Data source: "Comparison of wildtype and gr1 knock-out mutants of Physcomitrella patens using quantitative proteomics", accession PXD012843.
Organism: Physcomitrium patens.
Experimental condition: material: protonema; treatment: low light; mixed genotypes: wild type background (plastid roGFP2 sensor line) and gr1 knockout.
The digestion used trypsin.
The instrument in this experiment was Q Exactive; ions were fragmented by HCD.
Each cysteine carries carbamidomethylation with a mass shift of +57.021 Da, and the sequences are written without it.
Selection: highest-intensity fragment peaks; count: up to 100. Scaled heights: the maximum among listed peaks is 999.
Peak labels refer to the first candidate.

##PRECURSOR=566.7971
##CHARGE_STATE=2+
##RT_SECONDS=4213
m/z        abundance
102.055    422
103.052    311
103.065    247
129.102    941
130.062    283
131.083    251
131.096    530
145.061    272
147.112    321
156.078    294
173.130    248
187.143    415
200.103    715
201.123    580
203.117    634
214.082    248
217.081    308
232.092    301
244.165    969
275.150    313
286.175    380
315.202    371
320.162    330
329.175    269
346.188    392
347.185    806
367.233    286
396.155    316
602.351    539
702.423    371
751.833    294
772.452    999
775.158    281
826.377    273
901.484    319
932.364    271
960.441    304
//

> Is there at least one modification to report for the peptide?
No reportable modification.

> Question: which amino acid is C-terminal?
Lysine, K.

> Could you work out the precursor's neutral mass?
Multiplying (m/z − 1.00728) by 2 gives a neutral mass of 1131.580 Da.

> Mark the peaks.
147.11,y1 +K
244.17,y2 +P
315.20,y3 +A
602.35,y6 +SSL
772.45,y8 +AV
901.48,y9 +E
145.06,b2 +SG
232.09,b3 +S
129.10,y1-18
214.08,b3-18
102.06,immonium E

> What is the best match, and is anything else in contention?
SGSEAVSSLAPK
Match probability: 0.99
Other possibilities: none

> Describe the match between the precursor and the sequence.
The calculated m/z comes out at 566.7959, for an error of +2.2 ppm.

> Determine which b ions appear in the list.
b2 and b3.

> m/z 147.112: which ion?
m/z 147.112 is labelled y1, which refers to the last residue (K), charge 1+.

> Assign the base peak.
The signal at m/z 772.452 is annotated y8: the last 8 residues (AVSSLAPK), charge 1+.